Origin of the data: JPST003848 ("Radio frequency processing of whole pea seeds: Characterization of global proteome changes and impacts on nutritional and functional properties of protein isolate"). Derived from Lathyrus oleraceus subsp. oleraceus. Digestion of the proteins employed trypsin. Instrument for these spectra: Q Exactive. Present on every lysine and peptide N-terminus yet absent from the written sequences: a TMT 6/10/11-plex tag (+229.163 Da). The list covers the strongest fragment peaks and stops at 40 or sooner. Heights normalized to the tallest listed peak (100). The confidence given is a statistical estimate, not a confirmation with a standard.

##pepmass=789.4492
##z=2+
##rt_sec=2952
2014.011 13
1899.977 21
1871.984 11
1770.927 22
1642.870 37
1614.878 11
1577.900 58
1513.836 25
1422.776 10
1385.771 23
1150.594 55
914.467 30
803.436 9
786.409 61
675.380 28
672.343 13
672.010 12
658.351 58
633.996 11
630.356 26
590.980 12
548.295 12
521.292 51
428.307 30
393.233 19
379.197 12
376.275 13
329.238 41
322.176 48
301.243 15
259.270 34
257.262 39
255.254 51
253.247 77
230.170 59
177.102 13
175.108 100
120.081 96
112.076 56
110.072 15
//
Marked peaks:
120.08 → Imm-F
230.17 → cleaved tag
1577.90 → parent
1150.59 → y9
329.24 → b1
428.31 → b2
301.24 → a1
376.28 → y1
Putative peptide: VVPGSGAEEFK
Match probability: 0.90
Modifications: only the fixed ones | Chemical formula: C66[13C]8H118N14[15N]2O21 | Monoisotopic mass: 1576.8867 Da | Precursor mass error: -1.8 ppm | Intensity explained: 28% | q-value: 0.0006 | Source protein: Acetyltransferase component of pyruvate dehydrogenase complex (KIW84_045811, A0A9D5AXP6) | Observed mass: 1576.884 Da